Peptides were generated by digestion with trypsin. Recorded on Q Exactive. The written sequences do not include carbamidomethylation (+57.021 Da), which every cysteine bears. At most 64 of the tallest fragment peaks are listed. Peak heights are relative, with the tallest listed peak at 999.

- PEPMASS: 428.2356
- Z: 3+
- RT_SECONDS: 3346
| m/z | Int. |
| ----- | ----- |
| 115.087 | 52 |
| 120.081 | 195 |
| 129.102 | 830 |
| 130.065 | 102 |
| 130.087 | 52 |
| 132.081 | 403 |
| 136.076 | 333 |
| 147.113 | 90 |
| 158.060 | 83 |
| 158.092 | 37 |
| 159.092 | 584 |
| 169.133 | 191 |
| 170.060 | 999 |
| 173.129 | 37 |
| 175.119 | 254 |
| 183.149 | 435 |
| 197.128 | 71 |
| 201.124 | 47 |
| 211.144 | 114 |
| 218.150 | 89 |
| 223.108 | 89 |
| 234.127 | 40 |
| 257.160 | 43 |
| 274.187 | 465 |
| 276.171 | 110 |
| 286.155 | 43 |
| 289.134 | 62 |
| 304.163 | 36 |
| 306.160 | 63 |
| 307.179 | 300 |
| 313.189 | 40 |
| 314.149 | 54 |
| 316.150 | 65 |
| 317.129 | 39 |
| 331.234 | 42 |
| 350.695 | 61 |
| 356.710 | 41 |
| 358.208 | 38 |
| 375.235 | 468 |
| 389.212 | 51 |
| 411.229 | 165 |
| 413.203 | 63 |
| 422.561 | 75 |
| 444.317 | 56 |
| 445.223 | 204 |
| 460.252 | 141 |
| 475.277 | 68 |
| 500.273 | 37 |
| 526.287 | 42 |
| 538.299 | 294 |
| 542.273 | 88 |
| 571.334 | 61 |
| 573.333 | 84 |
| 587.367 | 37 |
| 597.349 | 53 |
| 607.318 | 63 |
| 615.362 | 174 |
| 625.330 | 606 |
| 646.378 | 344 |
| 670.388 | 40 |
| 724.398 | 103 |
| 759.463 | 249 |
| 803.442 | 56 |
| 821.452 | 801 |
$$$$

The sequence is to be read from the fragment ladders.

Precursor record: m/z 428.2356 | charge 3+ | neutral mass 1281.685 Da.

Series: y; read from: C-terminus; start: water plus a proton (19.018):
y1 175.119: +156.101 = R
y2 274.187: +99.068 = V
y3 375.235: +101.048 = T
y4 538.299: +163.064 = Y
y5 625.330: +87.031 = S
y6 724.398: +99.068 = V
y7 821.452: +97.054 = P
The last y ion falls 461.24 short of MH+, which corresponds to a gap, left open

Reading, N- to C-terminus: <gap 461.24>PVSYTVR (unresolved stretches are given as masses).

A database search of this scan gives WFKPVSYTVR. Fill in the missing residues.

- WFK: calculated 461.243, observed 461.24
Calculated mass 1281.687 Da; observed 1281.685 Da.

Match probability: 99%
Peak annotations: 175.119 -> y1 | 274.187 -> y2 | 375.235 -> y3 | 538.299 -> y4 | 625.330 -> y5 | 724.398 -> y6 | 821.452 -> y7 | 411.229 -> y7^2+ | 475.277 -> y8^2+ | 158.092 -> y1-NH3 | 257.160 -> y2-NH3 | 358.208 -> y3-NH3 | 607.318 -> y5-H2O | 304.163 -> y5-H2O^2+ | 803.442 -> y7-H2O | 445.223 -> b3-NH3 | 542.273 -> b4-NH3 | 306.160 -> a2 | 422.561 -> parent-NH3^3+ | 169.133 -> int. PV-CO | 173.129 -> int. TV-CO | 197.128 -> int. PV | 201.124 -> int. TV | 276.171 -> int. FK | 120.081 -> imm. F | 136.076 -> imm. Y | 159.092 -> imm. W